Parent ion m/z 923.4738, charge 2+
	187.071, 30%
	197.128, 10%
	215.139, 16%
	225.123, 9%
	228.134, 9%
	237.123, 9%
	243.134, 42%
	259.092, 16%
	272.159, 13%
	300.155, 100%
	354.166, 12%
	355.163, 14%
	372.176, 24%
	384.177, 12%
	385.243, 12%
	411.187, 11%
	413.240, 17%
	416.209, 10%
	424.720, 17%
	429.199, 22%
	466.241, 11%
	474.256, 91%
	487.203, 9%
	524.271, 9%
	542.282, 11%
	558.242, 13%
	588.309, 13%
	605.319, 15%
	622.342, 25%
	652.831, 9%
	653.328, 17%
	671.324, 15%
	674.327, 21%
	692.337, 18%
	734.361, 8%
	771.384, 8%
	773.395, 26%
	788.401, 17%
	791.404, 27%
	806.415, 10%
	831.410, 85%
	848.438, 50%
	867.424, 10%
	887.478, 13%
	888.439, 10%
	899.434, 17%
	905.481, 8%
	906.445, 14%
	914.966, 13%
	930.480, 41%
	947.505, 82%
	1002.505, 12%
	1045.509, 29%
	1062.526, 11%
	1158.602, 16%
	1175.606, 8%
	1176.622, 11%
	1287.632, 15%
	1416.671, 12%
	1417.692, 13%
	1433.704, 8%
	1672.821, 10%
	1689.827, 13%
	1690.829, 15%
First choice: LGELEELDVPEQYRR (0.99)
Chemical formula: C80H128N22O28
Error: +3.4 ppm
Intensity explained: 71%
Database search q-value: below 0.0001
Organism: Leishmania mexicana
What each peak is:
300.155 b3
474.256 y7²⁺
831.410 y6-NH3
947.505 y7
848.438 y6
243.134 EL internal
930.480 y7-NH3
187.071 GE internal
1045.509 y8-NH3
622.342 y4
372.176 ELE internal
429.199 GELE internal
674.327 PEQYR internal
413.240 b4
899.434 b8
259.092 EE internal
215.139 EL-CO internal
1287.632 y10-NH3
605.319 y4-NH3
671.324 b6
355.163 PEQ internal
272.159 a3
588.309 y9²⁺
1416.671 y11-NH3
385.243 a4
354.166 ELE-H2O internal
542.282 b5
1062.526 y8
197.128 VP internal
487.203 EELD internal
524.271 b5-H2O
225.123 EL-H2O internal
652.831 y10²⁺
1433.704 y11
734.361 y5-NH3
1175.606 y9

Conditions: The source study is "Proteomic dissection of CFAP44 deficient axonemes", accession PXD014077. Sample: Leishmania mexicana MHOM/GT/2001/U1103. Sample conditions: strain: MHOM/GT/2001/U1103 Cas9 T7; material: flagellar skeletons (axonemes) of promastigotes; genotype: parental (Cas9 T7); extract: detergent- and salt-insoluble flagellar skeleton fraction. Proteins were digested with trypsin. Precursors were fragmented using HCD; instrument: Q Exactive.